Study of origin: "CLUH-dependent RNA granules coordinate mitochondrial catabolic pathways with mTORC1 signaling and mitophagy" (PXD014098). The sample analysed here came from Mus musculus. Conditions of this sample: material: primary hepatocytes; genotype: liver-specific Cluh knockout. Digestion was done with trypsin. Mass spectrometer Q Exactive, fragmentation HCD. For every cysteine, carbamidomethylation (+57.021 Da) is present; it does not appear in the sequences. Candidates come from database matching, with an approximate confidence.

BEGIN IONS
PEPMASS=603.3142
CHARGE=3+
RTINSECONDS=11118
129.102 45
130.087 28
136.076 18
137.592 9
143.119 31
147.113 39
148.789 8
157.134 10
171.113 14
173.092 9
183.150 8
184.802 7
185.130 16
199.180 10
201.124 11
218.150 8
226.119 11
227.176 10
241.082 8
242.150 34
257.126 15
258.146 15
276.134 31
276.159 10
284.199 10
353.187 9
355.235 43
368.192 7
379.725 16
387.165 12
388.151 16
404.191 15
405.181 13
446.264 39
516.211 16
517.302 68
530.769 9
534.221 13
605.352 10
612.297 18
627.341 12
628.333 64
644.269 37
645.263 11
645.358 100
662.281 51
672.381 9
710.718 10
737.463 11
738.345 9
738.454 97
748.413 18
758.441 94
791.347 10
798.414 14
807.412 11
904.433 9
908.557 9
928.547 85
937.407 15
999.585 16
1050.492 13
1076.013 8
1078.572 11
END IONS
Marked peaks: 147.11 -> y1 | 276.16 -> y2 | 446.26 -> y4 | 517.30 -> y5 | 645.36 -> y6 | 758.44 -> y7 | 379.73 -> y7++ | 928.55 -> y9 | 999.59 -> y10 | 534.22 -> b4 | 662.28 -> b5 | 937.41 -> b8 | 1050.49 -> b9 | 129.10 -> y1-H2O | 130.09 -> y1-NH3 | 258.15 -> y2-H2O | 628.33 -> y6-NH3 | 241.08 -> b2-H2O | 388.15 -> b3-H2O | 516.21 -> b4-H2O | 644.27 -> b5-H2O | 143.12 -> int. GL-CO | 171.11 -> int. GL | 199.18 -> int. LL-CO | 227.18 -> int. LL | 242.15 -> int. LQ | 257.13 -> int. QQ | 276.13 -> int. FQ | 284.20 -> int. GLL | 355.24 -> int. LLQ | 387.17 -> int. EFQ-H2O | 404.19 -> int. FQQ | 405.18 -> int. EFQ
Peptide: EEFQQFAGLLQAGIEK - high, 99%
Molecular formula: C82H126N20O26; Precursor mass error: +3.1 ppm; Matched intensity: 71%; Backbone bonds with an ion: 11 of 15; Protein's organism: Mus musculus; Residues the ladder does not order: E1-Q4, G13-I14